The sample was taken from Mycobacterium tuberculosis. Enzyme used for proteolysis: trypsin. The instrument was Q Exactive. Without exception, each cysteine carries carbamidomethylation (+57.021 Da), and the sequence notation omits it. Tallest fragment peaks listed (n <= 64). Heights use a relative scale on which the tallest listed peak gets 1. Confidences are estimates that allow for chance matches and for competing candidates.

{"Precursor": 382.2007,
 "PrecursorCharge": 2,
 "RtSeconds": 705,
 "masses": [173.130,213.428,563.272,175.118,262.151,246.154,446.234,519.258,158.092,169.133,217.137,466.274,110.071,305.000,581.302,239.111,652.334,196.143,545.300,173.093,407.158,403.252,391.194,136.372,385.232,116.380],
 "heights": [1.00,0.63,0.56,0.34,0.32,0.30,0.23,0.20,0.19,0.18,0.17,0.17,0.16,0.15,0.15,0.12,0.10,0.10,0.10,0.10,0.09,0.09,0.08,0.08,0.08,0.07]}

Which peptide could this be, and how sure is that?
SITAESR
Est. probability: 95%
Alternatives: none found

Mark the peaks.
y1: 175.118
y2: 262.151
y3: 391.194
y5: 563.272
y1-NH3: 158.092
a2: 173.130
int(TA): 173.093

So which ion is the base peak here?
m/z 173.130 is assigned as a2, that is, the first 2 residues (SI), charge 1+, minus CO.